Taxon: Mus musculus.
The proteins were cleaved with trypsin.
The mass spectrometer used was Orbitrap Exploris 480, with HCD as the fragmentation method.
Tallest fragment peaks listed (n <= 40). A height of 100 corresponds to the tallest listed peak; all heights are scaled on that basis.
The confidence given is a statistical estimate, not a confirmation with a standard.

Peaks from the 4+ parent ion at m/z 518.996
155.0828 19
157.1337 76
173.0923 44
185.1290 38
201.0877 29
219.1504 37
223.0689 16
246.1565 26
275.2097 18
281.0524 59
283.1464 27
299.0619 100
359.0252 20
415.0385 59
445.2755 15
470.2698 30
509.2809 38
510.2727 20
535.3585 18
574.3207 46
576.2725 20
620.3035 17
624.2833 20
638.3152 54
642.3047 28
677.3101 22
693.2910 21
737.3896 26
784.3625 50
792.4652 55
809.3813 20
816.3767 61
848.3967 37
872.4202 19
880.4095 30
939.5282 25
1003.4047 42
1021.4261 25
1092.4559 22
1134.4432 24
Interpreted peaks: y2 +KK = 275.2097, y4 +SM(ox) = 509.2809, y5 +E = 638.3152, y6 +V = 737.3896, y13²⁺ = 816.3767, y14²⁺ +Q = 880.4095, b2 +LA = 185.1290, b6 = 642.3047, y4-CH4SO = 445.2755, y5-CH4SO = 574.3207, y5-H2O = 620.3035, a2 = 157.1337
Interpretation: LAEQAERYDEMVESM(ox)KK (confident)
Monoisotopic mass: 2071.9554 Da; Backbone bonds with an ion: 8 of 16; Source protein: 14-3-3 protein epsilon (Ywhae, P62259); Species: Mus musculus; Precursor neutral mass: 2071.955 Da; Residues the ladder does not order: L1-A2, A5-E6, R7-M11, S14-M15